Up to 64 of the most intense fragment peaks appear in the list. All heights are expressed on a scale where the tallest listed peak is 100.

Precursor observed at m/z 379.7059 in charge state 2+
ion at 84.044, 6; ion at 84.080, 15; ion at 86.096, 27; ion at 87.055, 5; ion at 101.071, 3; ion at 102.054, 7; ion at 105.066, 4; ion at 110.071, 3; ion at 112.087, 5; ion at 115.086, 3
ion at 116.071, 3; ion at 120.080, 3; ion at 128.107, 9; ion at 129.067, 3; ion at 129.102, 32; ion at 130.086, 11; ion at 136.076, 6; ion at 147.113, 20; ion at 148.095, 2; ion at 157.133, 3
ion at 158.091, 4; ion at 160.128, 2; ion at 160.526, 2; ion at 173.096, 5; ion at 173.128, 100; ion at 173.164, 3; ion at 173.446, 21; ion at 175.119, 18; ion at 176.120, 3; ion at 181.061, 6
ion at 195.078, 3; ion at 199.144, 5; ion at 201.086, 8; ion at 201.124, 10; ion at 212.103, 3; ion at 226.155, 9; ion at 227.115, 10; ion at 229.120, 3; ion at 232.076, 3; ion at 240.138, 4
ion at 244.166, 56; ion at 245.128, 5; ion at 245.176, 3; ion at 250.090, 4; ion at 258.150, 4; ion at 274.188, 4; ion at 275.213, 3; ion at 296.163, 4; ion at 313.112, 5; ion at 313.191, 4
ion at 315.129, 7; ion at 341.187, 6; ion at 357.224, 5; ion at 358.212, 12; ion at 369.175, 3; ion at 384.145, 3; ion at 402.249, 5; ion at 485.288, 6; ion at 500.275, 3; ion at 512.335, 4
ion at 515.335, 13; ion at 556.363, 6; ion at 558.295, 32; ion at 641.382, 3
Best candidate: SIAENPK
Certainty: 0.80
Could also be: none
Measured neutral mass: 757.397 Da
Marked peaks: 173.128 = a(2) | 244.166 = y(2) | 558.295 = y(5) | 129.102 = y(1)-H2O | 86.096 = immonium L/I | 147.113 = y(1) | 84.080 = immonium K-NH3 | 358.212 = y(3) | 130.086 = y(1)-NH3 | 201.124 = b(2) | 226.155 = y(2)-H2O | 201.086 = internal AE | 315.129 = internal AEN | 102.054 = immonium E | 341.187 = y(3)-NH3 | 84.044 = immonium E-H2O | 87.055 = immonium N | 212.103 = internal NP

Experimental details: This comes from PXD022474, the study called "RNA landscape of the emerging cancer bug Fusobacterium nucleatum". The sample material stems from Fusobacterium nucleatum subsp. nucleatum ATCC 23726. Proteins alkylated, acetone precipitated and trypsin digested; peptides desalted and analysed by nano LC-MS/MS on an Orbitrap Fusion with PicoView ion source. The sample: strain: ATCC 23726. Digestion was done with trypsin. Instrument used: Orbitrap Fusion. Fragmentation used: HCD.